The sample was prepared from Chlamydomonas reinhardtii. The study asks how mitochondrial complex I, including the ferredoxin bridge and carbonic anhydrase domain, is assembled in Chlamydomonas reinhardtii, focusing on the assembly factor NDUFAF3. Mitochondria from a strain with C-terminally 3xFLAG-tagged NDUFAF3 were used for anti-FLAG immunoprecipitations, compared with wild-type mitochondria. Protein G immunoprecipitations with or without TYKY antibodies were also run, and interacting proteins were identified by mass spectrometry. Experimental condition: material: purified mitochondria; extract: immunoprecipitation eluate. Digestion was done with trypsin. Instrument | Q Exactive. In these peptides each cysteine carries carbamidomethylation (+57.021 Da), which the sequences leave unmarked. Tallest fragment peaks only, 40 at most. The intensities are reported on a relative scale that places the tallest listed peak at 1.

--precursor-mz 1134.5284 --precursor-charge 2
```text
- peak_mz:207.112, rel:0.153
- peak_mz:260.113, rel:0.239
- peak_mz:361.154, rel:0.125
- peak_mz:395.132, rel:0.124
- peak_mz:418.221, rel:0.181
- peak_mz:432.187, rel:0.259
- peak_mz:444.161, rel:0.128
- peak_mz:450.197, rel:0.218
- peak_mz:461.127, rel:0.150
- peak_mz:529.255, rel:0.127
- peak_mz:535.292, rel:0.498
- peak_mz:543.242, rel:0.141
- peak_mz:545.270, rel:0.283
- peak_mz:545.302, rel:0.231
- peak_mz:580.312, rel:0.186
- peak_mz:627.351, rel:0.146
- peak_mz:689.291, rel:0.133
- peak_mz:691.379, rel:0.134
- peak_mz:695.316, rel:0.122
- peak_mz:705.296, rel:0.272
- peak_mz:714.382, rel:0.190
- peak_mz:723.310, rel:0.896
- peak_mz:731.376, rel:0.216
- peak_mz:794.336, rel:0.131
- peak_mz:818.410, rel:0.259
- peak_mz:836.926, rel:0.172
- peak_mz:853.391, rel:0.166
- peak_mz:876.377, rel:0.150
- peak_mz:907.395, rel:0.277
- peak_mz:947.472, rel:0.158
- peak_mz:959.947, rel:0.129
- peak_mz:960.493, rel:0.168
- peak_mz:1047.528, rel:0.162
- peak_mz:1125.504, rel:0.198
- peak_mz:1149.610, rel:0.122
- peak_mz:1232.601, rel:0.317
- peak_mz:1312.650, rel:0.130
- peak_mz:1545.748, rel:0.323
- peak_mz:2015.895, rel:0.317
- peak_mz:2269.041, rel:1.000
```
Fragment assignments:
723.31 → b6
1232.60 → y9
545.27 → b5-H2O
907.40 → b8
705.30 → b6-H2O
432.19 → b4-H2O
818.41 → y6
545.30 → y4
450.20 → b4
731.38 → y5
1125.50 → precursor-H2O²⁺
853.39 → y13²⁺
207.11 → a2
361.15 → internal SLC
695.32 → a6
Candidates:
* AYQSLCPSEWVESWQELR - near certain, 99%
PTMs: only the fixed ones | Calculated mass: 2267.0317 Da | Mass error: +4.6 ppm | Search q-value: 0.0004 | Measured neutral mass: 2267.042 Da | Order not shown by the fragments: A1-S4, P7-S8, W10-E12, Q15-R18